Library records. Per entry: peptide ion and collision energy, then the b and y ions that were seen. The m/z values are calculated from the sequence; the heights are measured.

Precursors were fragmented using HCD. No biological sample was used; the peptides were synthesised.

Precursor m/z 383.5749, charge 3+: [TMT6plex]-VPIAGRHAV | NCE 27
118.086	4	y1
189.123	6	y2
270.156	1	y5 2+
305.675	7	y6 2+
326.182	2	y3
329.239	100	b1
410.743	3	y8 2+
412.271	14	b6 2+
426.291	4	b2
480.801	39	b7 2+
482.283	1	y4
516.319	17	b8 2+
539.305	23	y5
539.375	16	b3
610.342	63	y6
723.426	3	y7

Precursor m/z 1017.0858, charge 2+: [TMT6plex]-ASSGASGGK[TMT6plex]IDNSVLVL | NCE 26
301.207	3	b1
388.239	2	b2
475.271	2	b3
581.335	2	b9 2+
603.330	2	b5
637.877	5	b10 2+
690.362	2	b6
695.391	36	b11 2+
752.412	5	b12 2+
795.928	10	b13 2+
845.462	43	b14 2+
902.004	73	b15 2+
951.538	100	b16 2+

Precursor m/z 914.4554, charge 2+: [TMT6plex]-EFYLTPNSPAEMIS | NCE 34
219.134	3	y2
350.174	1	y3
359.213	6	b1
506.281	10	b2
550.254	1	y5
647.307	4	y6
669.345	21	b3
782.429	38	b4
883.476	100	b5
945.435	4	y9
1094.572	12	b7
1181.604	26	b8
1349.694	1	b10
1478.736	3	b11

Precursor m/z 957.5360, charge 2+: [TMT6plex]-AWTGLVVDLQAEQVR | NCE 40
175.119	42	y1
274.187	6	y2
301.207	100	b1
402.246	25	y3
487.287	35	b2
531.289	5	y4
588.334	19	b3
602.326	9	y5
645.356	41	b4
758.440	49	b5
843.468	94	y7
857.508	33	b6
956.577	8	b7
958.495	11	y8
1057.564	12	y9
1071.604	26	b8
1156.632	10	y10
1184.688	4	b9
1269.716	3	y11
1312.746	2	b10
1326.738	10	y12
1383.783	2	b11
1427.785	9	y13
1613.865	2	y14

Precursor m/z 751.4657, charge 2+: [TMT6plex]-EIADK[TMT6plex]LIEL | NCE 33
359.213	17	b1
472.297	11	b2
508.313	16	b5 2+
543.334	7	b3
564.855	50	b6 2+
621.397	81	b7 2+
658.361	38	b4
685.918	100	b8 2+
844.570	25	y5
959.597	4	y6
1030.635	10	y7
1143.719	8	y8

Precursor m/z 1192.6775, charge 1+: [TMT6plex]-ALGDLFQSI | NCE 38
301.207	34	b1
414.291	16	b2
471.313	8	b3
586.340	100	b4
699.424	20	b5
846.492	9	b6
974.551	4	b7

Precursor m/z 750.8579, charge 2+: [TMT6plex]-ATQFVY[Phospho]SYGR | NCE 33
175.119	76	y1
232.140	60	y2
301.207	100	b1
395.204	28	y3
402.255	53	b2
482.236	23	y4
530.314	77	b3
677.382	71	b4
725.265	26	y5
776.450	78	b5
824.334	36	y6
971.402	54	y7
1019.480	32	b6
1106.512	34	b7
1200.509	77	y9
1269.575	17	b8
1326.597	47	b9

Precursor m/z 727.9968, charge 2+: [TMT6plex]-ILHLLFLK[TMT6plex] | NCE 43
343.254	100	b1
353.744	3	b4 2+
376.276	61	y1
410.286	3	b5 2+
456.338	80	b2
489.360	35	y2
500.331	2	y6 2+
593.397	69	b3
636.428	39	y3
706.481	33	b4
749.512	39	y4
819.565	19	b5
862.596	22	y5
966.634	8	b6
999.655	10	y6
1079.718	4	b7
1112.739	6	y7